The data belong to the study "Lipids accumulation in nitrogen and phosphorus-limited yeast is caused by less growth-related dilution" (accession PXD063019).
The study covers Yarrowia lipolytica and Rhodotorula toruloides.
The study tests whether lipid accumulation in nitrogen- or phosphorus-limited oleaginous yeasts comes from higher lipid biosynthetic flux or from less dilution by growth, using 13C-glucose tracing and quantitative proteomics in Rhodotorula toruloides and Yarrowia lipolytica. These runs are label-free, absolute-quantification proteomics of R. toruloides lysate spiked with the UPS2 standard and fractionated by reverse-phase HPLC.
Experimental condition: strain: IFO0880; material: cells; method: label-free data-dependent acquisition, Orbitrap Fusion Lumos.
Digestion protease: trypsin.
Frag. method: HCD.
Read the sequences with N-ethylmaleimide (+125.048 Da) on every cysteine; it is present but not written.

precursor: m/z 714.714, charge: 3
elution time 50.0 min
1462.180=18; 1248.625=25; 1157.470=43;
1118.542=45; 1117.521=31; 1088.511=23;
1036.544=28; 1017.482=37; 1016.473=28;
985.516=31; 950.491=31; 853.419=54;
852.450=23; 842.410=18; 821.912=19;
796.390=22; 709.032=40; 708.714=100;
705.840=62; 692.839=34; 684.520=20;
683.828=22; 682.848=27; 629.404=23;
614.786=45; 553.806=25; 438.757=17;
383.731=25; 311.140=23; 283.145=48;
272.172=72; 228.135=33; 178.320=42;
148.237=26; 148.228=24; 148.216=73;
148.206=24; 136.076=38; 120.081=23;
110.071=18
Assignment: ELQDRPIPSPDQHEVLIR (confidence 0.90)
Calculated mass: 2141.1229 Da | Intensity explained: 26% | Cleavages seen: 6 of 17 | Source protein: BY PROTMAP: gi|472582556|gb|EMS20234.1| zinc-binding oxidoreductase [Rhodosporidium toruloides NP11] gi|647399124|emb|CDR43607.1| RHTO0S08e03422g1_1 [Rhodosporidium toruloides] (FGENESH: predicted gene_5.398, A0A0K3CEK0) | Taxon: Rhodotorula toruloides | Neutral mass: 2141.120 Da | Residues the ladder does not order: E1-L2, Q3-I7, P8-S9, P10-D11, E14-R18
What each peak is: 110.071: imm. H, 383.731: y6(2+), 438.757: y7-H2O(2+), 553.806: y9(2+), 629.404: y5, 708.714: precursor-H2O(3+), 709.032: precursor-NH3(3+), 852.450: b7, 950.491: y16(2+), 1036.544: b9, 1248.625: b11